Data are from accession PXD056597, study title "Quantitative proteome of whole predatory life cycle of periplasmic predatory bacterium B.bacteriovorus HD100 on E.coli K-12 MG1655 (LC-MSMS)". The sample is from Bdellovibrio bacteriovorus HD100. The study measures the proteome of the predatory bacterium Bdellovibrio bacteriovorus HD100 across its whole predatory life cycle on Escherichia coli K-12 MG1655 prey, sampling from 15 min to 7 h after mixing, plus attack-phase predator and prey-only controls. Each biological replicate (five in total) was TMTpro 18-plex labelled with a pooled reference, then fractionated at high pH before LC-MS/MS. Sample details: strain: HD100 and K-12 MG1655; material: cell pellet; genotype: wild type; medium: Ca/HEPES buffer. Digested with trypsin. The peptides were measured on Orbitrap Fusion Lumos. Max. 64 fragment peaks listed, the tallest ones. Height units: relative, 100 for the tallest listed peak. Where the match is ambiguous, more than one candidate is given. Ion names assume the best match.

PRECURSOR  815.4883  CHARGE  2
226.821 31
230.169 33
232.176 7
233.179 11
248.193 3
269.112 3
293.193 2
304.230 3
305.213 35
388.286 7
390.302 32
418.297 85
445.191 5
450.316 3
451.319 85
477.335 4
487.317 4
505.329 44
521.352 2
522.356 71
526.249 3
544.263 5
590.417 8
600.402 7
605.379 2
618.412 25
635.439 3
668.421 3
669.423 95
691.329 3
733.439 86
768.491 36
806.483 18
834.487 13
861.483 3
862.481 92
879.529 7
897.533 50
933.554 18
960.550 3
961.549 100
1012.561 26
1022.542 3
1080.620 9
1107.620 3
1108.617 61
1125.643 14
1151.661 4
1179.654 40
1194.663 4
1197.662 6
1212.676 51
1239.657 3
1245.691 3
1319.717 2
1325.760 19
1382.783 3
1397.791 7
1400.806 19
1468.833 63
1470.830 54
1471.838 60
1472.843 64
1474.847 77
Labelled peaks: 451.319 (y1); 522.356 (y2); 669.423 (y3); 768.491 (y4); 897.533 (y5); 1012.561 (y6); 1125.643 (y7); 1212.676 (y8); 418.297 (b1); 505.329 (b2); 618.412 (b3); 733.439 (b4); 862.481 (b5); 961.549 (b6); 1108.617 (b7); 1179.654 (b8); 879.529 (y5-H2O); 1194.663 (y8-H2O); 487.317 (b2-H2O); 600.402 (b3-H2O); 390.302 (a1); 477.335 (a2); 590.417 (a3); 834.487 (a5); 933.554 (a6); 1080.620 (a7); 1151.661 (a8); 806.483 (parent-H2O^2); 445.191 (int(SLDE)); 305.213 (whole tag)
Proposed sequence: [+304.2071]-LSLDEVFAK[+304.2071] (0.99)
Mods: a TMTpro tag on the N-terminus and a TMTpro tag on K9; Chemical formula: C63[13C]14H126N12[15N]4O21; Precursor mass error: -0.9 ppm; Matched intensity: 69%; Backbone bonds with an ion: 8 of 8; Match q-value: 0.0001; From protein: Translation initiation factor IF-2 (infB, Q6MMS6); Protein's organism: Bdellovibrio bacteriovorus; Measured neutral mass: 1628.962 Da; Order not shown by the fragments: none